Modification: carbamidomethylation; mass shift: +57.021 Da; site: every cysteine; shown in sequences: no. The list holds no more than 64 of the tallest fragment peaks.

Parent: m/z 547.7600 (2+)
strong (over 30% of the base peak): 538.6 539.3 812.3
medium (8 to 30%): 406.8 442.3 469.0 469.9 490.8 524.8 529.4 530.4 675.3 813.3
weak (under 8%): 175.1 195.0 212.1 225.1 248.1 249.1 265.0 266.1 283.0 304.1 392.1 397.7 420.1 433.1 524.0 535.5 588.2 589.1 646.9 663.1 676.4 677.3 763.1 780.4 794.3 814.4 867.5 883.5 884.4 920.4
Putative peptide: NPAHSHFER (99%)
Molecular formula: C47H67N17O14
Calculated mass: 1093.5053 Da
Explained intensity: 51%
Bonds covered: 7 of 8
Protein: Intermembrane lipid transfer protein VPS13D (VPS13D, Q5THJ4)
Protein positions: 616-624
Protein's organism: Homo sapiens
Observed mass: 1093.505 Da
Order not fixed by the main ion series: H6-F7
Fragment annotation:
y1	175.1
b2-NH3	195.0
b2	212.1
b3-H2O	265.0
y2	304.1
y6-H2O^2	397.7
y6^2	406.8
b4	420.1
y7^2	442.3
y8^2	490.8
parent-H2O^2	538.6
y4	588.2
y4 13C	589.1
y5	675.3
y5 13C	676.4
y6-H2O	794.3
y6	812.3
y6 13C	813.3
y7	883.5
y7 13C	884.4
b8	920.4

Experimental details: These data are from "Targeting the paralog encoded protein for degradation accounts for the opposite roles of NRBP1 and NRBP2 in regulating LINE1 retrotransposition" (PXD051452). In terms of species, the sample is from Homo sapiens. Conditions of this sample: strain: MCF-7; material: cells; extract: immunoprecipitate, in-gel trypsin digest. Protein digestion was performed with trypsin. Low-resolution MS/MS; allow 0.5 m/z on fragment masses.